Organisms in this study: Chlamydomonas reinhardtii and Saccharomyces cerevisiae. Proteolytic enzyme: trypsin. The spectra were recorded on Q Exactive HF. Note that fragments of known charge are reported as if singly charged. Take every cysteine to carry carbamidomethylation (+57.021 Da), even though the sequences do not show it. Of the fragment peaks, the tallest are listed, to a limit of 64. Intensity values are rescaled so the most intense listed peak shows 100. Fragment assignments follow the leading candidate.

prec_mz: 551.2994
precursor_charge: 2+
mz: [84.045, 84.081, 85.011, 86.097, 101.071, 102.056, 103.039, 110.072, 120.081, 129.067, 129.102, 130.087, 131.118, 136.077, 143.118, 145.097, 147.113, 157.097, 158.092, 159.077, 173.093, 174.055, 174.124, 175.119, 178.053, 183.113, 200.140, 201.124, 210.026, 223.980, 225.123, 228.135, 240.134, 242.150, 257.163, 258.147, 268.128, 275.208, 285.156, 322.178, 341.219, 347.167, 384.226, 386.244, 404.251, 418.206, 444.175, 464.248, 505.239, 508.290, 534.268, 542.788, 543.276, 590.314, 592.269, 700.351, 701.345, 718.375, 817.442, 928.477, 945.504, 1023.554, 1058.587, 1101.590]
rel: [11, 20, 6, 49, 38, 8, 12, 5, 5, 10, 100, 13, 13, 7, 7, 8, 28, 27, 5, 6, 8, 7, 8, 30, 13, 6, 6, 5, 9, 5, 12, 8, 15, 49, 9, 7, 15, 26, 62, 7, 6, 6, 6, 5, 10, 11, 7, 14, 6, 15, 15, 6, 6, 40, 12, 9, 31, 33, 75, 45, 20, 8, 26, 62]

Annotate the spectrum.
129.102 -> a(1) | 817.442 -> y(7) | 285.156 -> b(2) | 1101.590 -> precursor | 86.097 -> Imm-L/I | 928.477 -> y(8)-NH3 | 590.314 -> y(5) | 101.071 -> Imm-Q | 718.375 -> y(6) | 701.345 -> y(6)-NH3 | 147.113 -> y(1) | 157.097 -> b(1) | 275.208 -> y(2) | 945.504 -> y(8) | 84.081 -> Imm-K-NH3 | 268.128 -> b(2)-NH3 | 464.248 -> y(8)-H2O++ | 130.087 -> y(1)-NH3 | 84.045 -> Imm-E-H2O | 404.251 -> y(3) | 257.163 -> a(2) | 228.135 -> internal QV | 102.056 -> Imm-E | 258.147 -> y(4)-H2O++ | 444.175 -> internal QGEE | 384.226 -> b(3) | 542.788 -> precursor-NH3++ | 200.140 -> internal QV-CO | 386.244 -> y(3)-H2O

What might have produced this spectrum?
[+43.0058]-LQVQGEEKK
Certainty: high

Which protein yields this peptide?
Delta(24(24(1)))-sterol reductase ERG4 (ERG4, P25340, Saccharomyces cerevisiae), residues 9 to 17.

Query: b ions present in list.
b1, b2 and b3.

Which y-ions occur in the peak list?
y1, y2, y3, y5, y6, y7 and y8.